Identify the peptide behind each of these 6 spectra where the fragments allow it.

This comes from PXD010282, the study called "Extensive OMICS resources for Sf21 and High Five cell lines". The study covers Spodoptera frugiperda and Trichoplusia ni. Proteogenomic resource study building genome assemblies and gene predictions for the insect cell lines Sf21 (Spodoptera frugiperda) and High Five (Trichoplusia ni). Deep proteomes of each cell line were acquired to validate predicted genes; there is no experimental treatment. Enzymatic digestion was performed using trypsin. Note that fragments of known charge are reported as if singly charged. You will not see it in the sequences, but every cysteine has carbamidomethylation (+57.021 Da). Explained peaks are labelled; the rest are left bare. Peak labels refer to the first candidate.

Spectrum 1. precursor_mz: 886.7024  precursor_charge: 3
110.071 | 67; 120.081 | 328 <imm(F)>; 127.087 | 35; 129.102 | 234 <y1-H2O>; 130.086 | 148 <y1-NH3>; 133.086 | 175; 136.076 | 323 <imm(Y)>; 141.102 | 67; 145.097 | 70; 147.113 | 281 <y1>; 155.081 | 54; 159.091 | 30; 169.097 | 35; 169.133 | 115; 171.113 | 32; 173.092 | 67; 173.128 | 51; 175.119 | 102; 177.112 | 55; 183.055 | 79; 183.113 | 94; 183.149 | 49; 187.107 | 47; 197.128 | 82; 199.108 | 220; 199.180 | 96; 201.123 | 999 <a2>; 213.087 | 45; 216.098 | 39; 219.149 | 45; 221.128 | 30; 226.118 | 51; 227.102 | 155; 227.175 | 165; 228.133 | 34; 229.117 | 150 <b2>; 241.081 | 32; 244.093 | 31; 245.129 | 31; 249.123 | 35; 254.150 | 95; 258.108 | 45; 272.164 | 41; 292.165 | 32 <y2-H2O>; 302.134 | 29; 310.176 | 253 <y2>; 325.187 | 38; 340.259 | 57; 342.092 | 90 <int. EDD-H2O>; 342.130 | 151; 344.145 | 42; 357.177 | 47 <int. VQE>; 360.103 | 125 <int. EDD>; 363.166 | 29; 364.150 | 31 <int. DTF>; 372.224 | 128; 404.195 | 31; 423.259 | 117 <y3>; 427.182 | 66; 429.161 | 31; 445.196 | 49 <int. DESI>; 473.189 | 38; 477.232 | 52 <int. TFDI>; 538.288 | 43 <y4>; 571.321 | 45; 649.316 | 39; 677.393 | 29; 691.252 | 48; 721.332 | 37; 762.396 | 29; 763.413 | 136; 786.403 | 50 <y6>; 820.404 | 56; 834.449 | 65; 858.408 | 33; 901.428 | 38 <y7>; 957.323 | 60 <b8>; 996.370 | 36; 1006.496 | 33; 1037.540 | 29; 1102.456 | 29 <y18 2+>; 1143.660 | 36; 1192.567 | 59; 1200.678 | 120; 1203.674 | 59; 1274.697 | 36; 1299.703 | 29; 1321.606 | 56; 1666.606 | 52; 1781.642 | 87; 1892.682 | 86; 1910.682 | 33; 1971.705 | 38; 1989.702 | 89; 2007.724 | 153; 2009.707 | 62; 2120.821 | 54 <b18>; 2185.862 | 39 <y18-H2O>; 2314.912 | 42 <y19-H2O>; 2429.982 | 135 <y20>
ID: DLPEDSFDESIVQEDDTFDIYK + a calcium ion in place of two protons (+37.947 Da) (site open) - 40%

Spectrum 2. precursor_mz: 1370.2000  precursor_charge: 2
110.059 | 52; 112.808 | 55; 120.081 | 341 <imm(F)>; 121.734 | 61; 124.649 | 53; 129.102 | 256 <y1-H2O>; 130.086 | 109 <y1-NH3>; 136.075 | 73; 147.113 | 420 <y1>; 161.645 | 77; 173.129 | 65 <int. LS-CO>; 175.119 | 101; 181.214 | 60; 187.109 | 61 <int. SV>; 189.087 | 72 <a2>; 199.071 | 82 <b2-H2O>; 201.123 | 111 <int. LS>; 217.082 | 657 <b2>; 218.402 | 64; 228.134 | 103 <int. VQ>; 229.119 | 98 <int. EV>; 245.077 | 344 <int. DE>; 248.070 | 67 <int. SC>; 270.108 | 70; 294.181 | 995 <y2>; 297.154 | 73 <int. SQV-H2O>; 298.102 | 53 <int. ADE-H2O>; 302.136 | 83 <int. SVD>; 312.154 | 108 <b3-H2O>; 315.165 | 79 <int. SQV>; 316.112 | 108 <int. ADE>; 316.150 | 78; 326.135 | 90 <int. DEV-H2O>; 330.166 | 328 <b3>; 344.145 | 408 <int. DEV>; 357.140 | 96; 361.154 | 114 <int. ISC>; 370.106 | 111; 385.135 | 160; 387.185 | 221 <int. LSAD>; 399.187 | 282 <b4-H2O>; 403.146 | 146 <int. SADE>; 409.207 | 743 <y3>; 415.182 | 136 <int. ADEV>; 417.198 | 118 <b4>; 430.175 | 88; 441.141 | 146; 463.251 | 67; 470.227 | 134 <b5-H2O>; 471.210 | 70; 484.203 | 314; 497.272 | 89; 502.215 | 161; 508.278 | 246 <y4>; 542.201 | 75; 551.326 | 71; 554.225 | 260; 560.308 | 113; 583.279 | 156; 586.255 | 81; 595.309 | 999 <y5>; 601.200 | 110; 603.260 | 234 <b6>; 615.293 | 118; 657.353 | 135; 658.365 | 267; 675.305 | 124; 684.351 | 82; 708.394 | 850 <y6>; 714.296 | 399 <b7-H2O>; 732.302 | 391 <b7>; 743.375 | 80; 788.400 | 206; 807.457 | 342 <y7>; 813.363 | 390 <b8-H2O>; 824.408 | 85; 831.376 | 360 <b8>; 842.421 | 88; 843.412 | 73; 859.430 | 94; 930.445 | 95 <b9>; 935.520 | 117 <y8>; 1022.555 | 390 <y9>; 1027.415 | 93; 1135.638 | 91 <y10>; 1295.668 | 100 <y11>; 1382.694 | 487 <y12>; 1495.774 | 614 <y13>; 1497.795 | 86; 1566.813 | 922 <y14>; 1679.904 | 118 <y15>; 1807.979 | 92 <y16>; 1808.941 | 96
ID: SELSADEVVQLAISCLSQVLSVDFK selected as M+2 - 80%; SELSADEVVQ[+0.9840]LAISCLSQVLSVDFK selected as M+1 - 20%
Deamidation and a 13C precursor both add about 1 Da.

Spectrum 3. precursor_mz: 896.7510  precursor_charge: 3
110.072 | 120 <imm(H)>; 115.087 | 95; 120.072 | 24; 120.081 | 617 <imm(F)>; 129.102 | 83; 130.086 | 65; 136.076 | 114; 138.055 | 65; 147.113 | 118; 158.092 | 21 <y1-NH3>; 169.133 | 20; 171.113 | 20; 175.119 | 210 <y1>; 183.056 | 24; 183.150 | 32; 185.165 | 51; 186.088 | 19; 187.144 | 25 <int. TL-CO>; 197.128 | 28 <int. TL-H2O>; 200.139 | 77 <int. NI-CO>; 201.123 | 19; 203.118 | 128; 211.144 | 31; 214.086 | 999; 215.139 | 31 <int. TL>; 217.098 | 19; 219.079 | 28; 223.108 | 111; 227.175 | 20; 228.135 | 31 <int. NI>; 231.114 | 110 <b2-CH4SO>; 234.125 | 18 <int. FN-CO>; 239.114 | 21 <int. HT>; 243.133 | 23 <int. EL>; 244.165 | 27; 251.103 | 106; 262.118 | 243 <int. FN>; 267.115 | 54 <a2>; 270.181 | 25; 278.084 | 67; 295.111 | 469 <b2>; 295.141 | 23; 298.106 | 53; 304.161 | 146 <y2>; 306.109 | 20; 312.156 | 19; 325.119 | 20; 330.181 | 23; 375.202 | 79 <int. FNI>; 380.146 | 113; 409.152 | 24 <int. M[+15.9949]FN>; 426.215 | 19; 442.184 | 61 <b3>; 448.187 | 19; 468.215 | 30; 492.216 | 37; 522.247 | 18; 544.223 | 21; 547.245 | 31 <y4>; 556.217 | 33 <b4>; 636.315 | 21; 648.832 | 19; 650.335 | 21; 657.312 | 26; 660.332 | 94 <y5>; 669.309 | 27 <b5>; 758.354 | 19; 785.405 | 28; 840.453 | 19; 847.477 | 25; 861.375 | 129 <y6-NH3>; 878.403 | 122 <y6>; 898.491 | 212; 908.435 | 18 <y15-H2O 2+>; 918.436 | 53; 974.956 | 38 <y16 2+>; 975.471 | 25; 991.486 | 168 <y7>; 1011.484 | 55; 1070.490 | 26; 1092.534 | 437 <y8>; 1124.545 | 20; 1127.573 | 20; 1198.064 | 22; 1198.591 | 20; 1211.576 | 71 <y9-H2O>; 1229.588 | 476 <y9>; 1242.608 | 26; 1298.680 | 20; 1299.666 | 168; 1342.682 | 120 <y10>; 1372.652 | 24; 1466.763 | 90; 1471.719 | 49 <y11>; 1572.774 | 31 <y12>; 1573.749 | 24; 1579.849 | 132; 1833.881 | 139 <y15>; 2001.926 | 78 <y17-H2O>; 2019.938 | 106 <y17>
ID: FM[+15.9949]FNIADGGFTELHTLW[+31.9898]LNEER - 90%
Error: -0.5 ppm
Intensity explained: 54%
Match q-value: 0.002

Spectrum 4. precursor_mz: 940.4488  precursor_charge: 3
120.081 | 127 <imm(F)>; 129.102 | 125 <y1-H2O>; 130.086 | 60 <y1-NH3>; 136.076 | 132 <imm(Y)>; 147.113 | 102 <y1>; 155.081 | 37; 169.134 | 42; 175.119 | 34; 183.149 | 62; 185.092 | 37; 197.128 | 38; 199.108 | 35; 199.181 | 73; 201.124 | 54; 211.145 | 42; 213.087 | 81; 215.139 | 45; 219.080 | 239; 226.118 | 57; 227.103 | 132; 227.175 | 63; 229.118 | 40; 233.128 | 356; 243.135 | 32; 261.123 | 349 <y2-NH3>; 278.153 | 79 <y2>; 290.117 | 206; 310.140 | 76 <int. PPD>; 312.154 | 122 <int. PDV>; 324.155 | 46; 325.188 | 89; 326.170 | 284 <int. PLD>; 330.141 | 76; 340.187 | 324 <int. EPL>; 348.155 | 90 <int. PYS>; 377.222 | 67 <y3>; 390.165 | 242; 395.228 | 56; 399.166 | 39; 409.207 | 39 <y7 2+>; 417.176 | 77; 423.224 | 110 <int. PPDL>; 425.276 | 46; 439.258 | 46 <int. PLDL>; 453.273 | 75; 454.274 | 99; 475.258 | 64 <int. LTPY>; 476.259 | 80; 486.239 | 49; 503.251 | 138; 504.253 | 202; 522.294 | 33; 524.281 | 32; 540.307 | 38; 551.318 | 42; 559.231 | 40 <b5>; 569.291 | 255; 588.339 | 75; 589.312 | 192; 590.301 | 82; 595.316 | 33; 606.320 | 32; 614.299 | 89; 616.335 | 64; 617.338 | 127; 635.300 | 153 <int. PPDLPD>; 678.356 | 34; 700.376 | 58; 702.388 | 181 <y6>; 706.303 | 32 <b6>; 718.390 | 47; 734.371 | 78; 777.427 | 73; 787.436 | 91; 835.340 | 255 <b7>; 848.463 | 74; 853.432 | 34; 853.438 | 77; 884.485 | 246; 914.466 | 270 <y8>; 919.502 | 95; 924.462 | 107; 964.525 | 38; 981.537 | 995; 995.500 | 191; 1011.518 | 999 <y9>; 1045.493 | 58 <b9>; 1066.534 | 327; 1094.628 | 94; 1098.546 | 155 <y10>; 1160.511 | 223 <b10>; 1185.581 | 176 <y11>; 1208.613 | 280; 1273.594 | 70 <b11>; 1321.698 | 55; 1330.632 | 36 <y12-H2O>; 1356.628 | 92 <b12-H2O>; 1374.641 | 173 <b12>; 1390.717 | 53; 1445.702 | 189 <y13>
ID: KEN[+0.9840]GEFEPLDLTPYSSPPDLPDVMK - 95%
Error: -0.5 ppm
Intensity explained: 43%
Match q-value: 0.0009

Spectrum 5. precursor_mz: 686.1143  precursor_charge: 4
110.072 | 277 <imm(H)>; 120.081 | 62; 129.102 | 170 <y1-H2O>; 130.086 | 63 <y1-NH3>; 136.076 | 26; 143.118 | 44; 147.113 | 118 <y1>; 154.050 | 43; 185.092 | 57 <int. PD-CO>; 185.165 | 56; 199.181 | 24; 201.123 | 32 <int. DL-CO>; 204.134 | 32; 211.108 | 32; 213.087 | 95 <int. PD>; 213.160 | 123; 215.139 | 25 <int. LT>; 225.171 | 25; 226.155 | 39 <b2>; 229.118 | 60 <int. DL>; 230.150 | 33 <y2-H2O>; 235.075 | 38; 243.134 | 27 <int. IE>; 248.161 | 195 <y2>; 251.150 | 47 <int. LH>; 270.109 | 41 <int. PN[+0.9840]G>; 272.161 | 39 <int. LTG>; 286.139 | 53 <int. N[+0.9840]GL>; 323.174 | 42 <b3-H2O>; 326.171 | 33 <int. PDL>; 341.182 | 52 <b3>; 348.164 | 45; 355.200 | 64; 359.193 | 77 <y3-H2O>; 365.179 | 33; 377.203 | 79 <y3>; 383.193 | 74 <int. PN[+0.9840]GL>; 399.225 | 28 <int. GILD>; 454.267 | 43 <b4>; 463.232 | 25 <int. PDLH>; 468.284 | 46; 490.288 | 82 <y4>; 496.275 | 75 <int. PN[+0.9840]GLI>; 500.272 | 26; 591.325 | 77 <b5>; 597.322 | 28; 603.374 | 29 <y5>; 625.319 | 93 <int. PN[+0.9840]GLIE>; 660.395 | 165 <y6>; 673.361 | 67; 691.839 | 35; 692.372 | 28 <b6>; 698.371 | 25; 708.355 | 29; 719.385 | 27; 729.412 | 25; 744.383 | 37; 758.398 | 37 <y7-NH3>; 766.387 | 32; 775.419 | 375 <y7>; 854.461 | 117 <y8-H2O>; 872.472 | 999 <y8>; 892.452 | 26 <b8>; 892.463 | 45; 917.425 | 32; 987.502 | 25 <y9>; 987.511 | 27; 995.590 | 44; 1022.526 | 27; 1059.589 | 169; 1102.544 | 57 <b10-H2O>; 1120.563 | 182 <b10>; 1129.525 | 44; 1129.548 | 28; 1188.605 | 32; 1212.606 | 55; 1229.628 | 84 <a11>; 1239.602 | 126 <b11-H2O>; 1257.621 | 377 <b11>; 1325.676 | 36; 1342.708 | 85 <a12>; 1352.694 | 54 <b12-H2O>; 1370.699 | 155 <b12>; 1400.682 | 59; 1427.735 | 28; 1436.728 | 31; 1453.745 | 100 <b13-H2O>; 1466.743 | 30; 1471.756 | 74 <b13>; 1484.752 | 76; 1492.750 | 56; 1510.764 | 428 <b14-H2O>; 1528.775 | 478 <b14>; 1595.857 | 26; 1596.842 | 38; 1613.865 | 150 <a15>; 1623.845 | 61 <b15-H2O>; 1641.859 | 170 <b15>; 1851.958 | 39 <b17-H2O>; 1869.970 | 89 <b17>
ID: KPDLHTAEVEHLTGILDPN[+0.9840]GLIETK - 99%
Error: -0.1 ppm
Intensity explained: 78%
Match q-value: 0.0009

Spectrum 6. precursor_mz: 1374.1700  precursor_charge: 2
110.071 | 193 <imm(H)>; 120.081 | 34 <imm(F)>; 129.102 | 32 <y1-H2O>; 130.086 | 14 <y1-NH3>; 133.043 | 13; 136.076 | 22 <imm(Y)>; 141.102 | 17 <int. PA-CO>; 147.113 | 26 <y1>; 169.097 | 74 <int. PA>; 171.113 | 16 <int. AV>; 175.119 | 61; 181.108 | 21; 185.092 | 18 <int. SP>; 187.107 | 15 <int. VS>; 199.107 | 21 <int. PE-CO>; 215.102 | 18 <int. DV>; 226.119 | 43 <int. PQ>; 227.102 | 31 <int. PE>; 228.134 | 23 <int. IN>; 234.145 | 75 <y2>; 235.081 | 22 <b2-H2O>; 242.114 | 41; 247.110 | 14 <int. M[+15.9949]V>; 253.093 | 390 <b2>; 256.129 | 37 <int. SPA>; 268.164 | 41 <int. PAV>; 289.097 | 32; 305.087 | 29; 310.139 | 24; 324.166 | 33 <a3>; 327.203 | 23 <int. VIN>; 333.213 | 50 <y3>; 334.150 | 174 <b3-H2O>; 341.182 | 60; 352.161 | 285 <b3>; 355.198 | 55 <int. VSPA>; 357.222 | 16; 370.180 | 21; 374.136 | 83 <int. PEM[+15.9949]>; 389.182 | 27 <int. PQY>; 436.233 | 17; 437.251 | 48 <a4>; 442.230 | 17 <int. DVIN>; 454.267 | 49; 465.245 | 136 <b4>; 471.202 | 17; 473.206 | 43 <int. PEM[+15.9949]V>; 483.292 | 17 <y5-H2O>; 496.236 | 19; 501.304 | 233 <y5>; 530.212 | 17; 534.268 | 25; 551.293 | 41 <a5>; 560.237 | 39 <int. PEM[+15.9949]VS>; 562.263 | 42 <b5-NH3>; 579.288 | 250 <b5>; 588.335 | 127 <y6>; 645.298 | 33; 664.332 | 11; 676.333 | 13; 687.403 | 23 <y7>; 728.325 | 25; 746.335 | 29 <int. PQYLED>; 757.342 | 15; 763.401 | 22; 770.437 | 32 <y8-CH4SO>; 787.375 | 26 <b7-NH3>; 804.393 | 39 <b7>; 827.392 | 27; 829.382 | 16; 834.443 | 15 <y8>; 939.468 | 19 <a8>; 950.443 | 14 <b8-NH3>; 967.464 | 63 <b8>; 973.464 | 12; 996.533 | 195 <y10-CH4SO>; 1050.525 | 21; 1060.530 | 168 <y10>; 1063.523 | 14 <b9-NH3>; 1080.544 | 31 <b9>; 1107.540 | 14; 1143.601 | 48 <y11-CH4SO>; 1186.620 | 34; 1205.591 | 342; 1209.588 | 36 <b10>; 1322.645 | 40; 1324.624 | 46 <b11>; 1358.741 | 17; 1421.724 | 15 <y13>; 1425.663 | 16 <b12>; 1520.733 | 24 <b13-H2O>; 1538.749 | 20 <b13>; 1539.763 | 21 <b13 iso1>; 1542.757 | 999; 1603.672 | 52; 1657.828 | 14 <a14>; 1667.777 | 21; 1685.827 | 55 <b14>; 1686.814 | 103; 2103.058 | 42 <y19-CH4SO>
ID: HDVINPQYLEDTLFPEM[+15.9949]VSPAVSK selected as M+2 - 90%
Intensity explained: 63%
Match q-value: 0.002